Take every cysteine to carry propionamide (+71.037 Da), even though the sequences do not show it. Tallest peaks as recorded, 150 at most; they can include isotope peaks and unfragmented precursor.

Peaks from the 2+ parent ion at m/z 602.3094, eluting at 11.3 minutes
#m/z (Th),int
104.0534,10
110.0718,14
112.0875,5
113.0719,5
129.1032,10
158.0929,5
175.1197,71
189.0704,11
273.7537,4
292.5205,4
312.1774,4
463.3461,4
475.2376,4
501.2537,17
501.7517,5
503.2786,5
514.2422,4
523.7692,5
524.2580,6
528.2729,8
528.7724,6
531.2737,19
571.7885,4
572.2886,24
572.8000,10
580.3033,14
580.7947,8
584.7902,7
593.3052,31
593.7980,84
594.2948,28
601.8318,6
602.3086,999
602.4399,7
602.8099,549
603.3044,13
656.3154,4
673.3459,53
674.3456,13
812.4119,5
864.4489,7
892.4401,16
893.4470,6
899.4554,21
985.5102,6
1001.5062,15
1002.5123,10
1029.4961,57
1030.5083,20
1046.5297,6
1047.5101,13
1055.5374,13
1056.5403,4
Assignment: MGVSRPTYHR
Confidence: firm, 99%
Modifications: none
Formula: C51H82N18O14S
Error: +5.3 ppm
Backbone bonds with an ion: 4 of 9
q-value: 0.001
Measured neutral mass: 1202.604 Da
Order taken from the database: M1-G2, V3-R5, P6-Y8
Annotated peaks: 104.0534 -> imm. M, 110.0718 -> imm. H, 112.0875 -> imm. R-NH3, 158.0929 -> y1-NH3, 175.1197 -> y1, 189.0704 -> b2, 312.1774 -> y2, 503.2786 -> a5, 514.2422 -> b5-NH3, 528.2729 -> y9-NH3^2+, 528.7724 -> y9-NH3^2+ iso1, 531.2737 -> b5, 593.3052 -> prec-H2O^2+, 593.7980 -> prec-NH3^2+, 594.2948 -> prec-NH3^2+ iso1, 602.3086 -> prec^2+, 602.8099 -> prec^2+ iso1, 656.3154 -> y5-NH3, 673.3459 -> y5, 674.3456 -> y5 iso1, 864.4489 -> a8, 892.4401 -> b8, 893.4470 -> b8 iso1, 899.4554 -> y7-NH3, 1001.5062 -> a9, 1002.5123 -> a9 iso1, 1029.4961 -> b9, 1030.5083 -> b9 iso1, 1055.5374 -> y9-NH3, 1056.5403 -> y9-NH3 iso1

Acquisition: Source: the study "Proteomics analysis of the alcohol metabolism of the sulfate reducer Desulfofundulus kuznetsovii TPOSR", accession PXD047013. Species: Desulfofundulus sp. TPOSR. Digestion was done with trypsin. Measured on Orbitrap Exploris 480 (HCD).